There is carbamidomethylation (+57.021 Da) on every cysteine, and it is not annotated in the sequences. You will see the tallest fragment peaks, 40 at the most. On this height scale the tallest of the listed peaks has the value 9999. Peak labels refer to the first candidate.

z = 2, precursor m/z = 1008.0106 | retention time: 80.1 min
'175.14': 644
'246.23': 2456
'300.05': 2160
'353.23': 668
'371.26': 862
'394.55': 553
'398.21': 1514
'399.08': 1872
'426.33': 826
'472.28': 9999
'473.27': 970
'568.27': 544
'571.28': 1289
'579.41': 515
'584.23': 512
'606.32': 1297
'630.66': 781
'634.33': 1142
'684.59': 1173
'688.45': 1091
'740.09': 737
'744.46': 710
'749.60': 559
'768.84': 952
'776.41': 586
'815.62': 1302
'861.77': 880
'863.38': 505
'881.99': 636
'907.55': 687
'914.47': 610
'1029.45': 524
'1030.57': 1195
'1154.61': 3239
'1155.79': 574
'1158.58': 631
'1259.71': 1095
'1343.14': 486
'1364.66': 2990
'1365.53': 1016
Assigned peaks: y4+ (472.28), y2+ (246.23), b3+ (300.05), b4+ (399.08), y7+ (815.62), y5+ (571.28), y9+ (1030.57), y6+ (684.59), y12+ (1259.71), y4+ isotope (473.27), a4+ (371.26), y12++ (630.66), y1+ (175.14), y11+ (1158.58), b9+ (914.47)
First choice: AIDVIDETGASQMLVPEAR (almost certain, 99%)
Elemental formula: C85H143N23O31S; Monoisotopic mass: 2014.0041 Da; Precursor mass error: +1.3 ppm; Share of listed intensity explained: 53%; Backbone bonds with an ion: 12 of 18; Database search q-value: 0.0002; Observed mass: 2014.007 Da

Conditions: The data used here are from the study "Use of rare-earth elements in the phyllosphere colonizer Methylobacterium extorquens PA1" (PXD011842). The sample was prepared from Methylorubrum extorquens PA1. Sample conditions: strain: PA1; material: bacterial cells. enzyme=trypsin. Instrument: Orbitrap Fusion, HCD. Fragment masses are of low resolution, good to about 0.5 m/z.